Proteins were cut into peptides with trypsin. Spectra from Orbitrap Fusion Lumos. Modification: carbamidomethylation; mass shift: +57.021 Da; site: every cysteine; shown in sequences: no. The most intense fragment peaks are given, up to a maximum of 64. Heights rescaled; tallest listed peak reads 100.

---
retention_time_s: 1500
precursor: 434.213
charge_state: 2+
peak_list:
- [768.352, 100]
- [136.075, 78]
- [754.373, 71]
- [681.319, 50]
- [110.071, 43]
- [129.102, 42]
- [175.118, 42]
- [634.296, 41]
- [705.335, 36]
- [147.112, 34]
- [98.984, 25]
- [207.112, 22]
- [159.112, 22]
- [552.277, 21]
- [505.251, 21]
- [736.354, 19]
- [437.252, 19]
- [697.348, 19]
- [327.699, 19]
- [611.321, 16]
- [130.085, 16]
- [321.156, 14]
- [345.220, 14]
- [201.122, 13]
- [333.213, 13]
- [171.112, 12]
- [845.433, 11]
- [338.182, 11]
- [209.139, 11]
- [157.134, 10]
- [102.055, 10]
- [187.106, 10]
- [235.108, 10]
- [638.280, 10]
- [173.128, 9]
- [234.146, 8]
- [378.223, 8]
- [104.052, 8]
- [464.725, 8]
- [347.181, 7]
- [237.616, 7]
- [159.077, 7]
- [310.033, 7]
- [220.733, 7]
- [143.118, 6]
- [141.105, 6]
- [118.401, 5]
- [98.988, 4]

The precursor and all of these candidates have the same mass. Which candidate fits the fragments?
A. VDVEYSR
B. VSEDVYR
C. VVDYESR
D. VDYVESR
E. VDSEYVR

Answer: B
The number of matched b and y ions is 2 for A, 7 for B, 2 for C, 2 for D and 3 for E.

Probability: 0.99
Peak identities: 102.055: E immonium, 136.075: Y immonium, 159.112: a2, 175.118: y1, 187.106: b2, 321.156: y2-NH3, 338.182: y2, 437.252: y3, 552.277: y4, 681.319: y5, 768.352: y6